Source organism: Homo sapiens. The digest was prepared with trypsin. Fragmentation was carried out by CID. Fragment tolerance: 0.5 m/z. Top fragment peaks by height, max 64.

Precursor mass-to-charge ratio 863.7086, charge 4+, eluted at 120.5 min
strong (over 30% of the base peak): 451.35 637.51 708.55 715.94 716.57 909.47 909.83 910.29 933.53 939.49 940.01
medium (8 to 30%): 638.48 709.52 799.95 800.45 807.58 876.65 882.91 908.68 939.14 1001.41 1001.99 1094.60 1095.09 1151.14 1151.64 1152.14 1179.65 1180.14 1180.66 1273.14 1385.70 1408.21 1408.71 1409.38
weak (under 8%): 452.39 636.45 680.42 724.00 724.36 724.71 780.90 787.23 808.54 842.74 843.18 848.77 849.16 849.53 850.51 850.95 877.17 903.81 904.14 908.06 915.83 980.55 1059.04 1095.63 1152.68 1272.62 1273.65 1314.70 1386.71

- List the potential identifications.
  (+304.21)-YVLTGRYDSAPATDGSGTALGWTVAWK(+304.21), 99%

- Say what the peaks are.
  451.35 y1
452.39 y1 isotope
637.51 y2
638.48 y2 isotope
708.55 y3
709.52 y3 isotope
715.94 b10^2+
799.95 b12^2+
807.58 y4
808.54 y4 isotope
850.51 b13^2+
877.17 y14^2+
908.06 b14^2+
908.68 y5
1059.04 b18^2+
1094.60 y6 or b19^2+
1151.14 b20^2+
1151.64 y7
1179.65 b21^2+
1408.71 b25^2+

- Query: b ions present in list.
  b10, b12, b13, b14, b18, b20, b21 and b25.

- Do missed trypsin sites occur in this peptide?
  It contains 1, located after R6.

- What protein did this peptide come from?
  Streptavidin (P22629, Streptomyces avidinii), residues 78 to 104.

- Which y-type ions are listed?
  y1, y2, y3, y4, y5, y7 and y14.